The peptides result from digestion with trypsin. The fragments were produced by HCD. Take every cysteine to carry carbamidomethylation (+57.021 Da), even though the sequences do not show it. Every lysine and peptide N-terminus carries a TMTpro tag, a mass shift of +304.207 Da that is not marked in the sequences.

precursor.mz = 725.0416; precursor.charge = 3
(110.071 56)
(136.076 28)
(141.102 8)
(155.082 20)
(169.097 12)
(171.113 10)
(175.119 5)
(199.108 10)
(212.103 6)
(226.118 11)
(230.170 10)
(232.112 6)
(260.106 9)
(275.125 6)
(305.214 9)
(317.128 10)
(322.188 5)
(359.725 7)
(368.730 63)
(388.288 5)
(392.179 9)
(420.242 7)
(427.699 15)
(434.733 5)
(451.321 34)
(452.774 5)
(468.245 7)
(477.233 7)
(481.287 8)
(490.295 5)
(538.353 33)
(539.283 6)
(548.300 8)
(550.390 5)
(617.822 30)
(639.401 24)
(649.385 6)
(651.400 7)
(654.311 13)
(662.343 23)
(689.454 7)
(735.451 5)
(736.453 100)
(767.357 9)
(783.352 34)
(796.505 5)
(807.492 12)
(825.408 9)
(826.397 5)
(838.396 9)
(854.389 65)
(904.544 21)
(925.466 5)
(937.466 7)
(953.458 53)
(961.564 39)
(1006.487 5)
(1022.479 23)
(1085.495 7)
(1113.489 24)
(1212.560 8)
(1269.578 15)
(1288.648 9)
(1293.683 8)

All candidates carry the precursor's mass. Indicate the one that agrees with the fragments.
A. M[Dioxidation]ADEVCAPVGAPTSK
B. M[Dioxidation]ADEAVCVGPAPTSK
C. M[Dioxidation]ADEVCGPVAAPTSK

Chosen: B (M[Dioxidation]ADEAVCVGPAPTSK). b and y ion matches: 11 for A, 19 for B and 10 for C.

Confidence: 0.90
Peaks accounted for: int PA-CO = 141.102 | int GP = 155.082 | int PA = 169.097 | int AV = 171.113 | int PT = 199.108 | int GPA = 226.118 | int VC-CO = 232.112 | int VC = 260.106 | whole tag = 305.214 | int CVG = 317.128 | y4-H2O 2+ = 359.725 | y4 2+ = 368.730 | y1 = 451.321 | y6 2+ = 452.774 | b1 = 468.245 | y7 2+ = 481.287 | y2 = 538.353 | b2 = 539.283 | y3 = 639.401 | b3 = 654.311 | y4 = 736.453 | b4 = 783.352 | y5 = 807.492 | a5 = 826.397 | b5 = 854.389 | y6 = 904.544 | a6 = 925.466 | b6 = 953.458 | y7 = 961.564 | a7 = 1085.495 | b7 = 1113.489 | b8 = 1212.560 | b9 = 1269.578